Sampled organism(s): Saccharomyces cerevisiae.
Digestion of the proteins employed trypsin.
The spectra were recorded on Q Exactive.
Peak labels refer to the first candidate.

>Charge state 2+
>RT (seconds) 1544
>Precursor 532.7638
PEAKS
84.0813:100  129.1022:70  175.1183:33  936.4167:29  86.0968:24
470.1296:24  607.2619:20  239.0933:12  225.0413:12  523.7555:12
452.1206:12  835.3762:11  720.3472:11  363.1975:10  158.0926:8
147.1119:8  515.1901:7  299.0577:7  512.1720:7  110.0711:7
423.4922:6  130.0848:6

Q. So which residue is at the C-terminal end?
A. The residue is arginine (R).

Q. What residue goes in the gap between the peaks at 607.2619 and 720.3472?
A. The distance between the peaks is 113.0853, which fits the residue mass of leucine or isoleucine (L/I), 113.0841.

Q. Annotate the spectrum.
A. 175.1183 y1, 363.1975 y3, 607.2619 y5, 720.3472 y6, 835.3762 y7, 936.4167 y8, 158.0926 y1-NH3, 523.7555 prec-H2O²⁺, 84.0813 immonium K-NH3, 86.0968 immonium L/I

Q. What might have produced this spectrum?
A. KTDIEDTSR
Probability: 99%